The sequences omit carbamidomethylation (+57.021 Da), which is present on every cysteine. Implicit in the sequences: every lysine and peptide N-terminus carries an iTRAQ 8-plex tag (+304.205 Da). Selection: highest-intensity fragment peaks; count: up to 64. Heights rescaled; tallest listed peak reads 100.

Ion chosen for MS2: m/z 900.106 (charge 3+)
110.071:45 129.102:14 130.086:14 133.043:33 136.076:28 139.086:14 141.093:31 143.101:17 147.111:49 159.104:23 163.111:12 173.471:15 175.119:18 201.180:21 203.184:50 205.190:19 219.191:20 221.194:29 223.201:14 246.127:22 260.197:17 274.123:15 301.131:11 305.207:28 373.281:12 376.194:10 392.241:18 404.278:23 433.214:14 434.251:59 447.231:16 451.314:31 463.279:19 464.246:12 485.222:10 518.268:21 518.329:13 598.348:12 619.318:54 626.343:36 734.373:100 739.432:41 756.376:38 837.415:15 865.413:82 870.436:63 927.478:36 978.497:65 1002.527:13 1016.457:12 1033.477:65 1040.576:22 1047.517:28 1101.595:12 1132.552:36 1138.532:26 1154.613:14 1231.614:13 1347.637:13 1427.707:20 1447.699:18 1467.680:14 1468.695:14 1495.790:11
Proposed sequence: EWNMLCITDVVYNHTAANSR, firm, 99%
PTMs: only the fixed ones | Chemical formula: C109[13C]7H180N33[15N]O36S2 | Theoretical neutral mass: 2697.2946 Da | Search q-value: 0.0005 | Stretches of unproven order: W2-N3, T8-D9, Y12-N13, N18-S19
Labelled peaks:
  110.07 Imm-H
  133.04 Imm-C(cam)
  136.08 Imm-Y
  175.12 y1
  246.13 internal LC-CO
  274.12 internal LC
  301.13 internal WN
  376.19 y3
  434.25 b1
  447.23 y4
  518.27 y5
  619.32 y6
  734.37 b3
  756.38 y7
  865.41 b4
  978.50 b5
  1016.46 y9-NH3
  1033.48 y9
  1132.55 y10
  1138.53 b6
  1231.61 y11
  1447.70 y13
  1467.68 b9
  1468.70 b9 M+1

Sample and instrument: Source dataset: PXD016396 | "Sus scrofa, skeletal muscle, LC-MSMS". The sample originates from Sus scrofa domesticus. Sample details: run type: fraction series; strain: Duroc x Landrace x Large White crossbred; material: longissimus dorsi skeletal muscle; multiplexed diets: control (1.31% lysine), lysine deficiency (0.83% lysine), lysine rescue, pooled reference; fraction: 10. For digestion, trypsin was used. Recorded with HCD fragmentation (instrument: Orbitrap Fusion).